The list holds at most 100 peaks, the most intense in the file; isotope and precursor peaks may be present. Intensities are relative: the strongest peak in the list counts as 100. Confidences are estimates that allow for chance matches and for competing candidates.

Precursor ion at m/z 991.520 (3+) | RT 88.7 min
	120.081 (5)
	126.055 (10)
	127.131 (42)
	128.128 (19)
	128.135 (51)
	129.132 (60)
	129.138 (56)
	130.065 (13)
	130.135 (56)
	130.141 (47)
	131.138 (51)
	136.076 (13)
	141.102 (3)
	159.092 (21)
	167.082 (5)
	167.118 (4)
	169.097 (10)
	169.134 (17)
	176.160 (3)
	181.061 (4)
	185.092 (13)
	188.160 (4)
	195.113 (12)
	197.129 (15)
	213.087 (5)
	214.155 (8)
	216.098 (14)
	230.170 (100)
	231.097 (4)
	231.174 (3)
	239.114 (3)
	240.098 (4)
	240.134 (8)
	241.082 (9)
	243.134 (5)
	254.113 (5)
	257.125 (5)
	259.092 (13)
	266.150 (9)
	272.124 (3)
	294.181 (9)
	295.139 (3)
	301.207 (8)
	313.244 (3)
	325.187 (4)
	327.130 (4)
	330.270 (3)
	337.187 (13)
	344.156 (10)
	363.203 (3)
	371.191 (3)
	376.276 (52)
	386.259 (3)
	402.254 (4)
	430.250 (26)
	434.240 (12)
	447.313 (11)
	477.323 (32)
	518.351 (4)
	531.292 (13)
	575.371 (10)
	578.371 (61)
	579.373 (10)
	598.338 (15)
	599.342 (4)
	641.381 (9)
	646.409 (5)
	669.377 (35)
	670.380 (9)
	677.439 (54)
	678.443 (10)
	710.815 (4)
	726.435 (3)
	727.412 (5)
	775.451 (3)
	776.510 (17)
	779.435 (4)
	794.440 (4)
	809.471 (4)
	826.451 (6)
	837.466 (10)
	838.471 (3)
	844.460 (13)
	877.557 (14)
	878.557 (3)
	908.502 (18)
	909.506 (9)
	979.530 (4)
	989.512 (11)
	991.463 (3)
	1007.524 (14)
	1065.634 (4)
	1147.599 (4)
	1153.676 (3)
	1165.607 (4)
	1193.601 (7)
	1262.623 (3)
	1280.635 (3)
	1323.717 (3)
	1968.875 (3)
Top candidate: EELDK(+229.16)YWSQQIEESTTVVTTK(+229.16), probability 99%
Molecular formula: C126[13C]8H212N28[15N]2O45 | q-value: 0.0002 | From protein: Keratin, type I cytoskeletal 18 (Krt18, P05784) | Position in protein: 258-278 | Taxon: Mus musculus | Measured neutral mass: 2971.538 Da
Labelled peaks:
230.170: intact tag
578.371: y3
129.132: reporter ion
130.135: reporter ion
129.138: reporter ion
677.439: y4
376.276: y1
128.135: reporter ion
131.138: reporter ion
130.141: reporter ion
127.131: reporter ion
477.323: y2
159.092: imm W
128.128: reporter ion
776.510: y5
1007.524: b6
877.557: y6
259.092: b2
844.460: b5
136.076: imm Y
989.512: b6-H2O
678.443: y4 13C
344.156: internal SQQ
579.373: y3 13C
241.082: b2-H2O
1193.601: b7
826.451: b5-H2O
1065.634: y8
979.530: a6
231.097: a2
1165.607: a7
794.440: internal K(+229.16)YWS
1280.635: b8
1262.623: b8-H2O
878.557: y6 13C
231.174: intact tag 13C
371.191: internal QIE
1323.717: y10

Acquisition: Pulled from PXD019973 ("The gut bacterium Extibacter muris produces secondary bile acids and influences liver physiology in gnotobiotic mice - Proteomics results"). The sample material stems from Mus musculus. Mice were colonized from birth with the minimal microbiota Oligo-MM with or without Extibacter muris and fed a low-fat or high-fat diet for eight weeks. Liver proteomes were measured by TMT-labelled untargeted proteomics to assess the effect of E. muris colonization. Recorded for this sample: material: liver. The protease here was trypsin. MS used: Q Exactive HF.